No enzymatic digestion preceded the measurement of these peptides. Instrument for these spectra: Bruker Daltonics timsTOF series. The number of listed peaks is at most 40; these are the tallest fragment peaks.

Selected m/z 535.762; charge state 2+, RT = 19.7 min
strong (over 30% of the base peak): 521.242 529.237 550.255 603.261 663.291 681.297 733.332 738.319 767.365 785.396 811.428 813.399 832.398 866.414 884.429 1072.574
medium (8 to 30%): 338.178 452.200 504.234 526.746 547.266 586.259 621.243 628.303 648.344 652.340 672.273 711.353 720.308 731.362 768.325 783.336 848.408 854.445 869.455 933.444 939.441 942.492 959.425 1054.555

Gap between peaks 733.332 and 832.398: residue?
The gap amounts to 99.066; the matching residue is valine (V) at residue mass 99.068.

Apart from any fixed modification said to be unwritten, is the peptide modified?
No, there is none to report.

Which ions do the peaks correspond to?
b3 (338.178), prec-H2O^2 (526.746), PDMGK internal (529.237), b5 (550.255), b6-H2O (663.291), b6 (681.297), b7-H2O (720.308), y6 (733.332), b7 (738.319), y7 (832.398), b8-H2O (848.408), b8 (866.414), y8 (933.444)

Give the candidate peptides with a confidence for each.
1. HTVPDMGKW | probable, 90%

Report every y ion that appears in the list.
y6, y7 and y8.